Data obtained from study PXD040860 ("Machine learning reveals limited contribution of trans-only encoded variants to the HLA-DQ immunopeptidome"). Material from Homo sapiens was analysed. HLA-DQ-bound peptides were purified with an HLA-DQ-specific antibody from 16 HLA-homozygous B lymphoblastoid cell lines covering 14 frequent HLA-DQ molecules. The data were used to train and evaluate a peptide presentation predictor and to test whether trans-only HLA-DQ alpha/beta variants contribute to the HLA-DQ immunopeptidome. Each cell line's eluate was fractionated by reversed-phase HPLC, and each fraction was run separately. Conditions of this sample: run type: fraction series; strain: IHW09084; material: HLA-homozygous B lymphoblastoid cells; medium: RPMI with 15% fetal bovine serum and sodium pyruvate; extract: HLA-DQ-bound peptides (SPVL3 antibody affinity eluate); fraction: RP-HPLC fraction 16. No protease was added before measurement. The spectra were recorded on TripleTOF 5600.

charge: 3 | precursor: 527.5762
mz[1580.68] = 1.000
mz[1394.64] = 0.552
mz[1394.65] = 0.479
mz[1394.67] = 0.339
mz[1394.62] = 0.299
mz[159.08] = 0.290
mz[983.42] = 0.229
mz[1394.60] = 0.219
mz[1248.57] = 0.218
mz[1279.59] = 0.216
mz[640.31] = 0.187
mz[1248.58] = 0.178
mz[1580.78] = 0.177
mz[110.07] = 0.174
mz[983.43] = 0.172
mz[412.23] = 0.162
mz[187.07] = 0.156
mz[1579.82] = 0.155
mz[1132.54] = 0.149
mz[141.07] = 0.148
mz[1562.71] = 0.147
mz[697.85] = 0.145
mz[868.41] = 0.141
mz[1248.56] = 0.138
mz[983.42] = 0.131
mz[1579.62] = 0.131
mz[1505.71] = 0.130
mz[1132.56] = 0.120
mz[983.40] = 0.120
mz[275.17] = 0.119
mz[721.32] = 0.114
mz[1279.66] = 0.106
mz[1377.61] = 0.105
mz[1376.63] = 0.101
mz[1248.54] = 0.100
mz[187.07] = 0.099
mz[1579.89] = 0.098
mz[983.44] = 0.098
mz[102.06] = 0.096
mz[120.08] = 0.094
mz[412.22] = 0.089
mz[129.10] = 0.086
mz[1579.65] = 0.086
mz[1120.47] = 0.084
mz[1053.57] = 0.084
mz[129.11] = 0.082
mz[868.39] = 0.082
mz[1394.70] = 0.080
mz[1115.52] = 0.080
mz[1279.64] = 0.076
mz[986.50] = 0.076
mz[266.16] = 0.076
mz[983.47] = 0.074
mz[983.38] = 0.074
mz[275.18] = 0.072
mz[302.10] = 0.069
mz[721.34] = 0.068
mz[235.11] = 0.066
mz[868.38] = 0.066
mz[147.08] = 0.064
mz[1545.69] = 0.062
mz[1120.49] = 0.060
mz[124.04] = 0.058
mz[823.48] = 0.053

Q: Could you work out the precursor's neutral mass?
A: 1579.707 Da = 3 × (m/z − 1.00728).

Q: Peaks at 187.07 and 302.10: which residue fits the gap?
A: The difference is 115.03, which corresponds to aspartate (D), residue mass 115.03.

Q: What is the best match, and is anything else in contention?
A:
  GEDFSRTFNDHKQ | 99%

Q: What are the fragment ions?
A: y1 = 147.08; y2 = 275.17; y3 = 412.23; y9 = 1132.54; y10^2 = 640.31; y11 = 1394.65; b2 = 187.07; b3 = 302.10; y9-NH3 = 1115.52; y11-H2O = 1376.63; y11-NH3 = 1377.61; a2 = 159.08; imm H = 110.07

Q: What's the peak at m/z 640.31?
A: It is y10^2 at m/z 640.31: the last 10 residues (FSRTFNDHKQ), charge 2+.

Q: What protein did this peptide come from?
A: Golgi integral membrane protein 4 (GOLIM4, O00461), residues 143 to 155.

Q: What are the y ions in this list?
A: y1, y2, y3, y9, y10 and y11.